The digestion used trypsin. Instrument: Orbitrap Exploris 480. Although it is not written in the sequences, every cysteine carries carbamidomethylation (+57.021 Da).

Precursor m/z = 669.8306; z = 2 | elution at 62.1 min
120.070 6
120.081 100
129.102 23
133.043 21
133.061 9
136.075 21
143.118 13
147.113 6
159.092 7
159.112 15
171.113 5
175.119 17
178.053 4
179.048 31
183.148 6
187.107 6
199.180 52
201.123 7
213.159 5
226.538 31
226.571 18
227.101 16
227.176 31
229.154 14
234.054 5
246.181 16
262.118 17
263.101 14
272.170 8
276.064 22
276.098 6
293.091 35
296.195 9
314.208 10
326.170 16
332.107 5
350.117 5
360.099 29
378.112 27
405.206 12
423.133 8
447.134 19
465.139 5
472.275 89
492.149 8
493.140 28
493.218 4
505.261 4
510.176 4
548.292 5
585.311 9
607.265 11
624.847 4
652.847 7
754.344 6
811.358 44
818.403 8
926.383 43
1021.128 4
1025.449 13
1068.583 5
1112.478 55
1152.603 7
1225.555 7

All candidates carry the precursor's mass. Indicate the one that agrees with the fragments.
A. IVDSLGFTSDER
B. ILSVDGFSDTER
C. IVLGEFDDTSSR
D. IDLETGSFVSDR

B
Matched b and y ion counts: 6 for A, 11 for B, 3 for C and 2 for D.

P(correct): 0.99
Ions assigned: Imm-F at 120.081, y1 at 175.119, a2 at 199.180, b2 at 227.176, b3-H2O at 296.195, b3 at 314.208, y3 at 405.206, y5 at 607.265, y6 at 754.344, y7 at 811.358, y8 at 926.383, y9 at 1025.449, y10 at 1112.478, y11 at 1225.555